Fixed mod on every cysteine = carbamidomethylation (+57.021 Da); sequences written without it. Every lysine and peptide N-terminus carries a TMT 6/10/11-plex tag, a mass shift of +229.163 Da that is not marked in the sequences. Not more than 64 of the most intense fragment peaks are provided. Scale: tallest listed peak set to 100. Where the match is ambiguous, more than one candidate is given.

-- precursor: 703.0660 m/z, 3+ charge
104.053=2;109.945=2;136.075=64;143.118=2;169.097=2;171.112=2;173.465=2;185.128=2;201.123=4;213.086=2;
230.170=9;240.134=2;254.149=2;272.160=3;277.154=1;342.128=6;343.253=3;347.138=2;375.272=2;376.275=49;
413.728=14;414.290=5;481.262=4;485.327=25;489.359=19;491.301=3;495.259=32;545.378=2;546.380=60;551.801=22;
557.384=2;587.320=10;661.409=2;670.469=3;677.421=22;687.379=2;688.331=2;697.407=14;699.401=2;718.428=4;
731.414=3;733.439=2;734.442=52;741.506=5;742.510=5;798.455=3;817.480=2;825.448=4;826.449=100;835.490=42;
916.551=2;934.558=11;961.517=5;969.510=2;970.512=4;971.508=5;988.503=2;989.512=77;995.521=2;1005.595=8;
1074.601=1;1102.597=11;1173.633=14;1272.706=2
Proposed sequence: IAAPDEYLAVTGMGIK (0.99)
Modified residues: only the fixed ones
Chemical formula: C90[13C]8H161N19[15N]2O27S
Precursor error: -1.8 ppm
Share of listed intensity explained: 82%
Bonds covered: 14 of 15
Protein: Band 7 domain-containing protein (CTHT_0019930, G0S372)
Residues: 7-22
Organism: Chaetomium thermophilum
Fragment assignments:
- Imm-M, 104.05
- Imm-Y, 136.08
- internal AV-CO, 143.12
- internal AP, 169.10
- internal AV, 171.11
- internal LA, 185.13
- internal VT, 201.12
- internal PD, 213.09
- tag ion, 230.17
- internal AAP, 240.13
- internal AVT-H2O, 254.15
- internal AVT, 272.16
- internal YL, 277.15
- internal PDE, 342.13
- b1, 343.25
- internal TGMG, 347.14
- y1, 376.28
- b2, 414.29
- b3, 485.33
- y2, 489.36
- y3, 546.38
- y4, 677.42
- b5, 697.41
- y5, 734.44
- a6, 798.46
- y6-H2O, 817.48
- b6, 826.45
- y6, 835.49
- y7-H2O, 916.55
- y7, 934.56
- a7, 961.52
- b7-H2O, 971.51
- b7, 989.51
- y8, 1005.60
- a8, 1074.60
- b8, 1102.60
- b9, 1173.63
- b10, 1272.71
Likely interfering peptide: TLLLAPPSLPALGAQGEAR (3+), giving b3 557.38, b4 670.47, b5 741.51, y10 969.51

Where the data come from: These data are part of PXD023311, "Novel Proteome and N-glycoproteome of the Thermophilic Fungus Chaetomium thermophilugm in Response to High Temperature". organism=Thermochaetoides thermophila. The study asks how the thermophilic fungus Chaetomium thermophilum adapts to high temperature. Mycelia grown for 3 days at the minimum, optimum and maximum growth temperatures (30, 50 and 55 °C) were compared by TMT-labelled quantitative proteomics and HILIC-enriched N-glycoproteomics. Recorded for this sample: strain: CGMCC 3.17990; material: mycelium; medium: CCM medium; time: 3 days growth; temperature: 30, 50 and 55 °C mixed in one TMT set; fraction: 10. For digestion, trypsin was used. Spectra from Q Exactive Plus, fragmentation method HCD.